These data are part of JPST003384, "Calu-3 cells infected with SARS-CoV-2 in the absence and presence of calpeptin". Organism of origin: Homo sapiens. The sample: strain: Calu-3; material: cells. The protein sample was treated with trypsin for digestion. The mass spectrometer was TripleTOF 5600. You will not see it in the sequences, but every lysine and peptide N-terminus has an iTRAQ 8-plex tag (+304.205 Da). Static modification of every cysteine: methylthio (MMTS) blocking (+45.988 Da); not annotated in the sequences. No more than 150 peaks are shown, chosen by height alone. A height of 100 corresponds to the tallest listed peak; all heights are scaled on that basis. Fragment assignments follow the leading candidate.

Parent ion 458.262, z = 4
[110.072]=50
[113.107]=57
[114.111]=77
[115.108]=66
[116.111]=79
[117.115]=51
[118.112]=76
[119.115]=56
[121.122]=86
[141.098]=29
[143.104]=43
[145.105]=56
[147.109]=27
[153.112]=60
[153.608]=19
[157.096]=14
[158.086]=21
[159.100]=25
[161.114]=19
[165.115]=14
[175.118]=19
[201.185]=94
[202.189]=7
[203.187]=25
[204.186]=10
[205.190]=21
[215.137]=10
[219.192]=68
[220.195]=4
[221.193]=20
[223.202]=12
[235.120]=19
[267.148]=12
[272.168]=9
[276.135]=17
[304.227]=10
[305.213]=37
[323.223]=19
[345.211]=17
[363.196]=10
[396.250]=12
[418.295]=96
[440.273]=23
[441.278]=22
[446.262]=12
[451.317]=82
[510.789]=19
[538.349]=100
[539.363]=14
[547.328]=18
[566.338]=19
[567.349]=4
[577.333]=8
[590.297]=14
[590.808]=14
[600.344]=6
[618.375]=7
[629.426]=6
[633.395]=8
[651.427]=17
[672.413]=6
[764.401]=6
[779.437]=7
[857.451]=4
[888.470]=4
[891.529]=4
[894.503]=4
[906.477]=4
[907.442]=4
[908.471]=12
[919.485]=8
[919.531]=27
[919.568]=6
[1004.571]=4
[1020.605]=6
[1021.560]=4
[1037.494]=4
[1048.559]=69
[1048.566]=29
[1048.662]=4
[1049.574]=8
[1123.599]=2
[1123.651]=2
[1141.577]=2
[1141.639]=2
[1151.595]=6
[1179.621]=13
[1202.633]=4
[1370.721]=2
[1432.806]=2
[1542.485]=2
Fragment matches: 451.317 y1, 538.349 y2, 651.427 y3, 418.295 b1, 345.211 b3++, 919.531 b5, 1048.559 b6, 1179.621 b7, 590.297 b7++, 894.503 y5-NH3, 1123.599 y7-H2O, 1151.595 a7, 305.213 intact tag, 113.107 tag reporter, 114.111 tag reporter, 115.108 tag reporter, 116.111 tag reporter, 117.115 tag reporter, 118.112 tag reporter, 119.115 tag reporter, 121.122 tag reporter
Rank 1: LRDTEEMLSK
How sure: high, 99%
PTMs: only the fixed ones; Theoretical neutral mass: 1829.0178 Da; Matched intensity: 48%; Taxon: Homo sapiens; Observed mass: 1829.019 Da; Residues the ladder does not order: R2-D3, T4-E5